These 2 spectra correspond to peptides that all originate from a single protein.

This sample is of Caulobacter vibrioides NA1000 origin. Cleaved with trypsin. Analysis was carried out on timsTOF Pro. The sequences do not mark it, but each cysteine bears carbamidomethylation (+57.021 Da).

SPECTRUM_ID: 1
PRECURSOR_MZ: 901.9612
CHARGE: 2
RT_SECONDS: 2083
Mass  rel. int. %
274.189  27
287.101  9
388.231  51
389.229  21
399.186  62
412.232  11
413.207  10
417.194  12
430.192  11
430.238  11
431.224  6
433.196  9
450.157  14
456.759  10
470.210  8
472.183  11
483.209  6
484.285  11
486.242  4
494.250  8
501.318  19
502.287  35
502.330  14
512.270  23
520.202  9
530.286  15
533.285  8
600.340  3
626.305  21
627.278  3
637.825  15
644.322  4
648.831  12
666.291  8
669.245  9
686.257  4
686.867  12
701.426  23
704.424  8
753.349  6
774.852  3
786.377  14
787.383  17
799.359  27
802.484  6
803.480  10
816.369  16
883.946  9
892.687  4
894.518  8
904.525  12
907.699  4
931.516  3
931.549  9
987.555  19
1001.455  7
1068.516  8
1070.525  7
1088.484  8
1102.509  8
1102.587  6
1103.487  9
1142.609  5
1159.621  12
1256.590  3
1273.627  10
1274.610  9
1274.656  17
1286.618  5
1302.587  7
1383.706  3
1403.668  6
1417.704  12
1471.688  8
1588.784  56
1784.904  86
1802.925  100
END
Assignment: TLTDVNGDGQTSLINVR
Conf.: 0.99
Fragment matches: 1802.925 parent; 1588.784 y15; 388.231 y3; 502.287 a5; 274.189 y2; 799.359 b8-NH3; 512.270 b5-H2O; 701.426 y6; 626.305 b6-H2O; 987.555 y9; 501.318 y4; 816.369 b8; 530.286 b5; 786.377 y15-NH3++; 686.867 y13++; 1159.621 y11; 484.285 y4-NH3; 430.192 TDVN internal; 1273.627 y12; 456.759 y8-H2O++; 413.207 b4-H2O; 287.101 NGD internal; 1102.509 b11; 1001.455 b10; 802.484 y7; 1102.587 y10; 644.322 b6

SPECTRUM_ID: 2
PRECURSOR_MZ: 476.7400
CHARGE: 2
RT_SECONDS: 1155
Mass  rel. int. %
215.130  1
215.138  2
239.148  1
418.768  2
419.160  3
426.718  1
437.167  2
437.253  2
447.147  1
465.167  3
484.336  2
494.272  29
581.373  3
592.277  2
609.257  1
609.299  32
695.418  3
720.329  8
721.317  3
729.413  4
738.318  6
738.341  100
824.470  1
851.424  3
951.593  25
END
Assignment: TLEN[Deamidated]GYVR
Conf.: 0.99
Fragment matches: 738.341 y6; 609.299 y5; 494.272 y4; 720.329 y6-H2O; 851.424 y7; 721.317 y6-NH3; 592.277 y5-NH3; 437.253 y3; 215.138 b2

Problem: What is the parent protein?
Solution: TonB-dependent receptor (CCNA_03248, A0A0H3CB68).

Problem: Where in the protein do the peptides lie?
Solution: TLENGYVR (246-253), TLTDVNGDGQTSLINVR (458-474).

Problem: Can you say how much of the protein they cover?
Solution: Of 837 residues, they cover 25 (3%).